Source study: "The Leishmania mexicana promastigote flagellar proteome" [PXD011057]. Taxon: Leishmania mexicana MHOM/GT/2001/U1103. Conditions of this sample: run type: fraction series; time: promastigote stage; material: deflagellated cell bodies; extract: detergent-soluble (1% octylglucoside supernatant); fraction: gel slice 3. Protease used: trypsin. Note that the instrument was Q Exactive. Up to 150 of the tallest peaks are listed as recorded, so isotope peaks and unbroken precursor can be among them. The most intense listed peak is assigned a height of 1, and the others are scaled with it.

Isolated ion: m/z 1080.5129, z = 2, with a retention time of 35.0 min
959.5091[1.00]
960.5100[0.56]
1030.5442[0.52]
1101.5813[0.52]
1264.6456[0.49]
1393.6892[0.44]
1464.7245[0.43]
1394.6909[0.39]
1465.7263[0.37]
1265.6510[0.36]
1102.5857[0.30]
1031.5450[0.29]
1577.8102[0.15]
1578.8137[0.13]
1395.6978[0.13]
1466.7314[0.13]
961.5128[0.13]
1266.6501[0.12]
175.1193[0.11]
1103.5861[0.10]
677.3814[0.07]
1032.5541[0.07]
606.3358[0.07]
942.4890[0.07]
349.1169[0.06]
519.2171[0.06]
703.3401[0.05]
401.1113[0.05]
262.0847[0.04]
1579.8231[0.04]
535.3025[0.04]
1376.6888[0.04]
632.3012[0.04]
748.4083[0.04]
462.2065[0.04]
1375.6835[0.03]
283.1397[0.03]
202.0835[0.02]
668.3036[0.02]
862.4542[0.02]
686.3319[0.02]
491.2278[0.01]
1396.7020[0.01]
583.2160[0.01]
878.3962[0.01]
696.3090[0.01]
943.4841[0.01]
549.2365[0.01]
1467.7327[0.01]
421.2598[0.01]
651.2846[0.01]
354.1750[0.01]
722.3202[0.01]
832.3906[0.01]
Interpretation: FSSGGM(ox)LAEYAAPNAAANFVR, 0.99
PTMs: oxidation on M6 | Share of listed intensity explained: 97% | Cleavages seen: 13 of 20 | Source protein: Heat shock protein (LMXM_18_1370, E9ARS1) | Protein's organism: Leishmania mexicana | Neutral mass: 2159.011 Da | Residues whose order the peaks leave open: F1-M6, F19-V20
Assigned peaks: y1 175.1193, internal SGG 202.0835, internal GGM(ox) 262.0847, internal APN 283.1397, internal SGGM(ox) 349.1169, internal AAPN 354.1750, y3 421.2598, b6-CH4SO 519.2171, y4 535.3025, b6 583.2160, y5 606.3358, b7-CH4SO 632.3012, a7 668.3036, b7 696.3090, b8-CH4SO 703.3401, y7 748.4083, b9-CH4SO 832.3906, y8 862.4542, y9-NH3 942.4890, y9-NH3 M+1 943.4841, y9 959.5091, y9 M+1 960.5100, y9 M+2 961.5128, y10 1030.5442, y10 M+1 1031.5450, y10 M+2 1032.5541, y11 1101.5813, y11 M+1 1102.5857, y11 M+2 1103.5861, y12 1264.6456, y12 M+1 1265.6510, y12 M+2 1266.6501, y13-H2O 1375.6835, y13-H2O M+1 1376.6888, y13 1393.6892, y13 M+1 1394.6909, y13 M+2 1395.6978, y13 M+3 1396.7020, y14 1464.7245, y14 M+1 1465.7263, y14 M+2 1466.7314, y14 M+3 1467.7327, y15 1577.8102, y15 M+1 1578.8137, y15 M+2 1579.8231